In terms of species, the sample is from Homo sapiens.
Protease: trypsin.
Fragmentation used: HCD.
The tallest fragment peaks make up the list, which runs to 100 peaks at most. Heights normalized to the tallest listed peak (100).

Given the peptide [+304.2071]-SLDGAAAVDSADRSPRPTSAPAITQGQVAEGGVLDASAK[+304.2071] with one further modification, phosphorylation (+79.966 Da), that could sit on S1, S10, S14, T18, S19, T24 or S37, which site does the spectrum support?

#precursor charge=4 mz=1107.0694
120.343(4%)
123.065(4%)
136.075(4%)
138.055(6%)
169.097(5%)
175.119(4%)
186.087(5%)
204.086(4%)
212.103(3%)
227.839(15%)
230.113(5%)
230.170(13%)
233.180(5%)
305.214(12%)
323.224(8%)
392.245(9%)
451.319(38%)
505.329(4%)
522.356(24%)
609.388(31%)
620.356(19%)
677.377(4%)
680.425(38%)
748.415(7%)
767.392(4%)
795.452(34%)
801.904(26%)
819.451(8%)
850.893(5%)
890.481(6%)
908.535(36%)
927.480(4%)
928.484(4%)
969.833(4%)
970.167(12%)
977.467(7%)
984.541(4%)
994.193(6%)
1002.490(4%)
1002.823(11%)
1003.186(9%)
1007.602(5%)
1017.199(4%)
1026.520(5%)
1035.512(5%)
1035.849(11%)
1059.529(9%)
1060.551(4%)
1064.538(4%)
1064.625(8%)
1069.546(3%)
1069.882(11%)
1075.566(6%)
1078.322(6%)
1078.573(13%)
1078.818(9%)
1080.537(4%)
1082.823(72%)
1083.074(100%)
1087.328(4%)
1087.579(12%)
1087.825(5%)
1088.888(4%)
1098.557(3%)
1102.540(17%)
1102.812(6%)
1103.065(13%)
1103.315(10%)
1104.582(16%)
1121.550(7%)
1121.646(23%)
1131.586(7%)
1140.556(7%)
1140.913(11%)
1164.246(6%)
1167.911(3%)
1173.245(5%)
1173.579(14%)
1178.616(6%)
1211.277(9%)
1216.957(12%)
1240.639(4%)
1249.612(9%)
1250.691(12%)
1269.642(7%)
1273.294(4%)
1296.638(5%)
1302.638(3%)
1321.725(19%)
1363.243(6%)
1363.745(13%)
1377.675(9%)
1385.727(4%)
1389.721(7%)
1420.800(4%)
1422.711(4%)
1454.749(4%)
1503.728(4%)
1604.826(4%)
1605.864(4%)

The modified site is S14, giving [+304.2071]-SLDGAAAVDSADRS[+79.9663]PRPTSAPAITQGQVAEGGVLDASAK[+304.2071]. The assignment to S14 agrees with b(13)++ at 767.392 and b(12) at 1377.675, while the assignment to S10 does not. The evidence from b(14)++ at 850.893, b(16)++ at 977.467 and y(25)++ at 1363.243 fits S14 and not T18. A fit to b(14)++ at 850.893, b(16)++ at 977.467 and y(25)++ at 1363.243 is obtained with S14 and not with S19.

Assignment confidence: 99%
Fragment matches: 169.097 int. AP, 186.087 int. QG, 212.103 int. TQ-H2O, 230.113 int. TQ, 305.214 tag ion, 392.245 b(1), 451.319 y(1), 505.329 b(2), 522.356 y(2), 609.388 y(3), 620.356 b(3), 677.377 b(4), 680.425 y(4), 748.415 b(5), 767.392 b(13)++, 795.452 y(5), 801.904 b(14)-H3PO4++, 819.451 b(6), 850.893 b(14)++, 890.481 b(7), 908.535 y(6), 928.484 b(16)-H3PO4++, 977.467 b(16)++, 1002.490 b(27)+++, 1002.823 b(27)+++ isotope, 1007.602 y(7), 1035.512 b(28)+++, 1035.849 b(28)+++ isotope, 1064.625 y(8), 1102.812 precursor-NH3++++, 1103.065 precursor-NH3++++ isotope, 1103.315 precursor-NH3++++ 2nd isotope, 1104.582 b(9), 1121.646 y(9), 1173.245 b(33)+++, 1173.579 b(33)+++ isotope, 1250.691 y(10), 1321.725 y(11), 1363.243 y(25)++, 1363.745 y(25)++ isotope, 1377.675 b(12), 1420.800 y(12), 1605.864 y(14)